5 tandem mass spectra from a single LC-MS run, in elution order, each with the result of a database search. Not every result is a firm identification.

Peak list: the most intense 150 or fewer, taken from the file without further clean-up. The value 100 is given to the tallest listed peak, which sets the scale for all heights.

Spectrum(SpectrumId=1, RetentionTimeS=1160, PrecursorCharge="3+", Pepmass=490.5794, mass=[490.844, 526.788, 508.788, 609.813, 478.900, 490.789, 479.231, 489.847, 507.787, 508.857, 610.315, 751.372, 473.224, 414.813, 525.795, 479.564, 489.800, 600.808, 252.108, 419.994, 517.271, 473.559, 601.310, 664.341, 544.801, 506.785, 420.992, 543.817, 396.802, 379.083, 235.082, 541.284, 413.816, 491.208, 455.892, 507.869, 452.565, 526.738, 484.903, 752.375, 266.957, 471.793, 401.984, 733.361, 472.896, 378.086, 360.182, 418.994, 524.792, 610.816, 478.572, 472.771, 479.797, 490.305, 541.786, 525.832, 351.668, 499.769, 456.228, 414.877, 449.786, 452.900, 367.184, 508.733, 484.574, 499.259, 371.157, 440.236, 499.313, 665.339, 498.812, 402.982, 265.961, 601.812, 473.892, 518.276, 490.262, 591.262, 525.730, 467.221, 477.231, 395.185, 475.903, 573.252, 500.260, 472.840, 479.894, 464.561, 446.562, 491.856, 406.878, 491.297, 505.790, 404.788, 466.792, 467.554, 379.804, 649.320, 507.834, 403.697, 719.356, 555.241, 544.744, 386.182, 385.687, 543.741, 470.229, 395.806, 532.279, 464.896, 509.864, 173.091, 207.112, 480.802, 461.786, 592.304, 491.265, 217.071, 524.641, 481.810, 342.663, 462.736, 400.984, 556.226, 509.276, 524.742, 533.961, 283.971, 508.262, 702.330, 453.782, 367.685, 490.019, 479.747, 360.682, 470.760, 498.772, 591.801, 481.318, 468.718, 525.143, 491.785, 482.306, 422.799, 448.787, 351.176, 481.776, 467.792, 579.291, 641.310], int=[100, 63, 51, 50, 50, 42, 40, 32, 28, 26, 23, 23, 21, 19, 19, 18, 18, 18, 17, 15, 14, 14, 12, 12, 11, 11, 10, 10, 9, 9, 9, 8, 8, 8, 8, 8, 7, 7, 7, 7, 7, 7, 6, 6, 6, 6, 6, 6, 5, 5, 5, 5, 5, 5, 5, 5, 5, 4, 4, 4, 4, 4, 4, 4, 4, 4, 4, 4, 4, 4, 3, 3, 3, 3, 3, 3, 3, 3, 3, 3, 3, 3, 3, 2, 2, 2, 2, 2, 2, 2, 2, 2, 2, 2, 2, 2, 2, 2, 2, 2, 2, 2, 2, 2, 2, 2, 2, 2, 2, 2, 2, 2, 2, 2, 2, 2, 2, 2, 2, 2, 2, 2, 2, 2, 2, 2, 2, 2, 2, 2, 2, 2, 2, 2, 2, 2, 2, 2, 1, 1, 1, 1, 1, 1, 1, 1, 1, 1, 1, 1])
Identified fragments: none made
Peptide: unidentified

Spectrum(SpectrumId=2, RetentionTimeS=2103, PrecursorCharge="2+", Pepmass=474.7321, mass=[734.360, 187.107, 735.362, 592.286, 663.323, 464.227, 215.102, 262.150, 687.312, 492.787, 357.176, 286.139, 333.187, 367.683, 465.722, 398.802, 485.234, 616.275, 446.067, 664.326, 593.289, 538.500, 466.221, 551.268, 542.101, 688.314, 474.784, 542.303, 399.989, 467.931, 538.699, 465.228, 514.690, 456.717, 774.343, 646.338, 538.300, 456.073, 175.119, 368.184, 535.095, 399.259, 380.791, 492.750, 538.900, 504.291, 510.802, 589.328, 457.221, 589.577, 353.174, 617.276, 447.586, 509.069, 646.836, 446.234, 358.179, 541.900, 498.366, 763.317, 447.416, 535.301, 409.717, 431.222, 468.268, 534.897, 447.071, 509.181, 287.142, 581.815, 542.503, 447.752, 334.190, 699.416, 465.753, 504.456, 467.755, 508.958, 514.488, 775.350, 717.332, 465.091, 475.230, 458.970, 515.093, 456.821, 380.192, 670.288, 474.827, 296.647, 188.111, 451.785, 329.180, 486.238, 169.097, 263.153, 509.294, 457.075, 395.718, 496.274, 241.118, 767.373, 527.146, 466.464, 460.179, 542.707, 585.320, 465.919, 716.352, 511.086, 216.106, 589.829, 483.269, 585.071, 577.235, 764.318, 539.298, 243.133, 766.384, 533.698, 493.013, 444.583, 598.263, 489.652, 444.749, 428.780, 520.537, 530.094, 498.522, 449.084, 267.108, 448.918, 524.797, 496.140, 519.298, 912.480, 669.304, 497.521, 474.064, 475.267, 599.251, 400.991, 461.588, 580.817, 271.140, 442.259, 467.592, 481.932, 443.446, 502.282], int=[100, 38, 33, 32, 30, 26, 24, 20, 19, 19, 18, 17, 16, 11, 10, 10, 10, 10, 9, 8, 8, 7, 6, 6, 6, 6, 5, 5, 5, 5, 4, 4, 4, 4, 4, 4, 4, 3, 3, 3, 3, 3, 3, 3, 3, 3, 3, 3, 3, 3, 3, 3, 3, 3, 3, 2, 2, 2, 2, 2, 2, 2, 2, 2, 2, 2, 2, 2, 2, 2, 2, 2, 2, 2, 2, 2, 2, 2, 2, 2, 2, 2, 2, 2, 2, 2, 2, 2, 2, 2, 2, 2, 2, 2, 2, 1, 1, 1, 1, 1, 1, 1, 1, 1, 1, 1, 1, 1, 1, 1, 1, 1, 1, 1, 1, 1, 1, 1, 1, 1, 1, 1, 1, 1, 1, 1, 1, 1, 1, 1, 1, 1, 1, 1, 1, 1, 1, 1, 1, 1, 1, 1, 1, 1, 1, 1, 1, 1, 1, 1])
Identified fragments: none made
Peptide: no confident match

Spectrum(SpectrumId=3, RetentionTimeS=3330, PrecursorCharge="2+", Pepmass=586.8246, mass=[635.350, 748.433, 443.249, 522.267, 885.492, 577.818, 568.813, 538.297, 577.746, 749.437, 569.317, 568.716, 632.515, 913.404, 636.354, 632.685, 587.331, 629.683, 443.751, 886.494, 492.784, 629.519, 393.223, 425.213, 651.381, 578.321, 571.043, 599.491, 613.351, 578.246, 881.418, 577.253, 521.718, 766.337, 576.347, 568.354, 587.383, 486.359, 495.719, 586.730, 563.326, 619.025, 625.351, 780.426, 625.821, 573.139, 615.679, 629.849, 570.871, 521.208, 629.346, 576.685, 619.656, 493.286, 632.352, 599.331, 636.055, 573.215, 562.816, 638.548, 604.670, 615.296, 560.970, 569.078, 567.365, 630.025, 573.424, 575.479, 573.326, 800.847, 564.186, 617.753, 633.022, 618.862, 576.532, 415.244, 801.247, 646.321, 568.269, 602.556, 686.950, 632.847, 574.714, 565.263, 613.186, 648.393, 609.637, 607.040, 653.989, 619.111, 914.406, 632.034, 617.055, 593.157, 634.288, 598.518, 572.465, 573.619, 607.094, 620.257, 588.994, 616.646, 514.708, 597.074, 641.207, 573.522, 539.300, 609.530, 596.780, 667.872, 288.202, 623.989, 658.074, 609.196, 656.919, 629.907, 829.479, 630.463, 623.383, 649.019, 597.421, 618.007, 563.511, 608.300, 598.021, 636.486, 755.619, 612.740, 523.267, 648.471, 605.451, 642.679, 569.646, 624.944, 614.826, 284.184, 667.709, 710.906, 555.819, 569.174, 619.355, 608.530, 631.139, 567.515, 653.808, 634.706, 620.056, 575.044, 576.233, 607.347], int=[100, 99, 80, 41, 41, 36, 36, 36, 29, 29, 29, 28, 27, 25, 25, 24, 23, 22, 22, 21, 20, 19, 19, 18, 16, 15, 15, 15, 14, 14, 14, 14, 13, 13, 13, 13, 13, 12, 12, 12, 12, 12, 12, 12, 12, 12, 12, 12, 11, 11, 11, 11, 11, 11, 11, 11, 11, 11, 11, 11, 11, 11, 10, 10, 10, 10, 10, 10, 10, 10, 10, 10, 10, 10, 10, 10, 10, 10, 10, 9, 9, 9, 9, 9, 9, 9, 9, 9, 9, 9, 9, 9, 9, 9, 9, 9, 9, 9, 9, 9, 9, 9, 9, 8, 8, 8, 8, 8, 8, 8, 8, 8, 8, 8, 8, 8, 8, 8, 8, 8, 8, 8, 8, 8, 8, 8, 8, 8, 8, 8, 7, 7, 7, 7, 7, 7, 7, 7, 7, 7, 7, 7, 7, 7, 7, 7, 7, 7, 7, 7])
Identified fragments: 635.35 is y5+ | 748.43 is y6+ | 443.25 is y7++ | 522.27 is y4+ | 885.49 is y7+ | 577.82 is p-H2O++ | 538.30 is b5+ | 749.44 is y6+ 13C | 636.35 is y5+ 13C | 443.75 is y7++ 13C | 886.49 is y7+ 13C | 492.78 is y8++ | 393.22 is y3+ | 425.21 is b4+ | 651.38 is b6+ | 578.32 is p-H2O++ 13C | 780.43 is b7+ | 493.29 is y8++ 13C | 539.30 is b5+ 13C | 623.38 is a6+ | 523.27 is y4+ 13C
Peptide: STVHLIEFAR
Posterior probability: 0.98
Formula: C53H85N15O15; Protein's organism: Homo sapiens

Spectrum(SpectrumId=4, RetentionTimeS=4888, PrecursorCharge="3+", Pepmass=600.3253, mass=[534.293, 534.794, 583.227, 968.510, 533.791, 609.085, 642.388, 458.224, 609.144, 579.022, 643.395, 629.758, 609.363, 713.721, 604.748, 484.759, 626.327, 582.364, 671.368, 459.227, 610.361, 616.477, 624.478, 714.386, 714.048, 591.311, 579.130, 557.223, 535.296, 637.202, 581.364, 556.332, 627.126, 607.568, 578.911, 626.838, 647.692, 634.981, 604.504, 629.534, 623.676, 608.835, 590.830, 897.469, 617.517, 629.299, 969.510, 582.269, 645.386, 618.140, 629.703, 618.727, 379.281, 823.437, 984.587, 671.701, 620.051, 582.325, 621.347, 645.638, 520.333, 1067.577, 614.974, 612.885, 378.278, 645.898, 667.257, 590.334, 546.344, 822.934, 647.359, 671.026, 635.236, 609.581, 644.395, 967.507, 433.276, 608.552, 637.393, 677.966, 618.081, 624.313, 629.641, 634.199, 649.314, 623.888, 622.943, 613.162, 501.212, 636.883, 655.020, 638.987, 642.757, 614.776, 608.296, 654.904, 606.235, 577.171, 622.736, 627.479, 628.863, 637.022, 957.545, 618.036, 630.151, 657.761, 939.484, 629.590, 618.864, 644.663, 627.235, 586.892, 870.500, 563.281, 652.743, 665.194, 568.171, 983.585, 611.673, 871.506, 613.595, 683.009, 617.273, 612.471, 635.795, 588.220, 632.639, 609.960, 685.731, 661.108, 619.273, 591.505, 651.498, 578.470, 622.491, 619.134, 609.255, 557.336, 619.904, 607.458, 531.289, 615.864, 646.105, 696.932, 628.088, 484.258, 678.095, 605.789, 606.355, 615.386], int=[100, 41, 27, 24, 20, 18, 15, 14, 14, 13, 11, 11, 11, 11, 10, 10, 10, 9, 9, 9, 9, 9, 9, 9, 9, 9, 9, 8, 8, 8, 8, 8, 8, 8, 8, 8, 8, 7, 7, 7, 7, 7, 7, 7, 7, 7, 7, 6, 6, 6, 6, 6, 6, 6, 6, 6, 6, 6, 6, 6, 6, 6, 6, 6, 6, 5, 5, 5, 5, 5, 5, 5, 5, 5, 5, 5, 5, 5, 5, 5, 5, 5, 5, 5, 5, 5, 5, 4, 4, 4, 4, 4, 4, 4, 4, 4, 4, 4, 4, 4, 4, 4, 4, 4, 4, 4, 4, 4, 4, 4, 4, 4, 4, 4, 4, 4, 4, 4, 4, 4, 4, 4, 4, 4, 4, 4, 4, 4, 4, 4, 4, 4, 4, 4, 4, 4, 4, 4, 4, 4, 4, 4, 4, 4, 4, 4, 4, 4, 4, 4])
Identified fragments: none made
Peptide: not identified

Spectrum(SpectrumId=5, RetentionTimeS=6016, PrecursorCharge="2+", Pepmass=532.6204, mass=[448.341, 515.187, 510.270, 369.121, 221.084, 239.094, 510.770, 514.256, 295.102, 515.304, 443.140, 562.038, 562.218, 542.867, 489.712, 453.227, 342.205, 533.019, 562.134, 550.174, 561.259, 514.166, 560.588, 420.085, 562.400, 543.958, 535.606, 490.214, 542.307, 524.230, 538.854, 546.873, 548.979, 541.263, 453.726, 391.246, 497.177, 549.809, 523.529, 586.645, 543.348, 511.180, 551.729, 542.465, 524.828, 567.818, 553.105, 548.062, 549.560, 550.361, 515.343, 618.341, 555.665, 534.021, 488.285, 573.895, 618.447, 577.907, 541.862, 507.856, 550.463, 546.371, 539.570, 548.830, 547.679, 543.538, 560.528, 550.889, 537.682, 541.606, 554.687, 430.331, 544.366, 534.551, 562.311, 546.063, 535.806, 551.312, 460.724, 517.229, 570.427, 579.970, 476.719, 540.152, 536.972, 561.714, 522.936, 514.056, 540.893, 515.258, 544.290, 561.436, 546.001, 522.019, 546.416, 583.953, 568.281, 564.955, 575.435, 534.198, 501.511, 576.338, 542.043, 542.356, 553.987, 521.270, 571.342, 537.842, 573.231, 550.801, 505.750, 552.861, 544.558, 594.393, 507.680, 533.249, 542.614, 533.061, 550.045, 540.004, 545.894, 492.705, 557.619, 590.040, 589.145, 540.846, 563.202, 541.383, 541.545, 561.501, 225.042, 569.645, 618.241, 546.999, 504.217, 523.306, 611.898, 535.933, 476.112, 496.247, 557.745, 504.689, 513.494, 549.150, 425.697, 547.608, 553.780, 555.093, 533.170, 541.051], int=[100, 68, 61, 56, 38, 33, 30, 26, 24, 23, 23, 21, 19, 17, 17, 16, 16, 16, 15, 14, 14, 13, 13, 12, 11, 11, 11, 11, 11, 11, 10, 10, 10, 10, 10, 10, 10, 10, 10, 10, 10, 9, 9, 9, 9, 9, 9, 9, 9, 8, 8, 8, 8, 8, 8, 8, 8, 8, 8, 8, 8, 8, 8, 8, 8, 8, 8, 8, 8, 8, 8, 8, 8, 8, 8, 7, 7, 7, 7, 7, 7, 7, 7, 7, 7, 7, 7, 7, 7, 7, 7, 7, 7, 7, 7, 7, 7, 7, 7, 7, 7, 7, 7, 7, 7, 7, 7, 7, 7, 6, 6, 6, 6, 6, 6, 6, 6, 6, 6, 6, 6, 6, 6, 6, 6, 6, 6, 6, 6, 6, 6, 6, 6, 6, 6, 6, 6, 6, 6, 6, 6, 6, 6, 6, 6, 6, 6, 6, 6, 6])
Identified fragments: none made
Peptide: unidentified

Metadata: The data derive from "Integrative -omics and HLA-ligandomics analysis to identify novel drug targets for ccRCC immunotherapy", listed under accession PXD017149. The biological material was derived from Homo sapiens. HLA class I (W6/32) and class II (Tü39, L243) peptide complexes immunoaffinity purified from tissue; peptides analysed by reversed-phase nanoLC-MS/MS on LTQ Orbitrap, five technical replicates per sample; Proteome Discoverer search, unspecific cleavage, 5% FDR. Sample conditions: material: tumor tissue; clinical group: clear cell renal cell carcinoma; extract: HLA class I peptides (W6/32 immunoprecipitation). The analysis was done without digesting the sample with a protease. Spectra were acquired by CID fragmentation; the instrument was LTQ Orbitrap.